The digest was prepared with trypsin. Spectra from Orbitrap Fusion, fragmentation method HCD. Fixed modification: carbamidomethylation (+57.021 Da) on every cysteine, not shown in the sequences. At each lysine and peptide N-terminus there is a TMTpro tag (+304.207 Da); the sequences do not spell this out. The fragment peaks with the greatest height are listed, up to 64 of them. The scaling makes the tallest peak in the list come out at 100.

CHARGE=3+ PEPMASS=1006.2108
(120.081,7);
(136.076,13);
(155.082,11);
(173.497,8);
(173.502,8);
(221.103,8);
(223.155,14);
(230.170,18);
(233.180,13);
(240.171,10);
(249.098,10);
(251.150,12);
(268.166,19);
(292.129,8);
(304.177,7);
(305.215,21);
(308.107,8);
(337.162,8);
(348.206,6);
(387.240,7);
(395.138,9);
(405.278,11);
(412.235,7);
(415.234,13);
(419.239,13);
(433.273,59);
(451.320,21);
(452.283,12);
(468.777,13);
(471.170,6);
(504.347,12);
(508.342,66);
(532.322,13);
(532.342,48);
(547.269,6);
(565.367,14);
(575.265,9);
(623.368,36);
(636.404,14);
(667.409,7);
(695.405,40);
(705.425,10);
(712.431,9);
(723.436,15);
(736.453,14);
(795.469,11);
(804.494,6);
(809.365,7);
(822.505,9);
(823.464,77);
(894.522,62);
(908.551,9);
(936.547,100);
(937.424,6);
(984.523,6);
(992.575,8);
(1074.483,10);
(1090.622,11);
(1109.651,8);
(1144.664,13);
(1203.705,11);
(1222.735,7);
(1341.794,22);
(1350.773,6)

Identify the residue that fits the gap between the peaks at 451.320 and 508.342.
Between the peaks lies a gap of 57.022, matching glycine (G), for which the residue mass is 57.021.

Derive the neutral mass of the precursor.
A neutral mass of 3015.611 Da follows from (m/z − 1.00728) × 3.

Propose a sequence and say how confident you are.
{"QVYQLPGLFCYAQHIASIDGK": "very strong"}

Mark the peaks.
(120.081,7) imm F;
(136.076,13) imm Y;
(155.082,11) int PG;
(173.497,8) ?;
(173.502,8) ?;
(221.103,8) ?;
(223.155,14) int HI-CO;
(230.170,18) ?;
(233.180,13) ?;
(240.171,10) ?;
(249.098,10) ?;
(251.150,12) int HI;
(268.166,19) int LPG;
(292.129,8) int YQ;
(304.177,7) ?;
(305.215,21) tag ion;
(308.107,8) int FC;
(337.162,8) int AQH;
(348.206,6) ?;
(387.240,7) ?;
(395.138,9) int CYA;
(405.278,11) a1;
(412.235,7) ?;
(415.234,13) int PGLF;
(419.239,13) ?;
(433.273,59) b1;
(451.320,21) y1;
(452.283,12) ?;
(468.777,13) ?;
(471.170,6) int FCY;
(504.347,12) a2;
(508.342,66) y2;
(532.322,13) ?;
(532.342,48) b2;
(547.269,6) ?;
(565.367,14) ?;
(575.265,9) int PGLFC;
(623.368,36) y3;
(636.404,14) ?;
(667.409,7) a3;
(695.405,40) b3;
(705.425,10) ?;
(712.431,9) ?;
(723.436,15) ?;
(736.453,14) y4;
(795.469,11) a4;
(804.494,6) ?;
(809.365,7) ?;
(822.505,9) ?;
(823.464,77) b4;
(894.522,62) y6;
(908.551,9) a5;
(936.547,100) b5;
(937.424,6) ?;
(984.523,6) ?;
(992.575,8) ?;
(1074.483,10) ?;
(1090.622,11) b7;
(1109.651,8) ?;
(1144.664,13) y8;
(1203.705,11) b8;
(1222.735,7) ?;
(1341.794,22) ?;
(1350.773,6) b9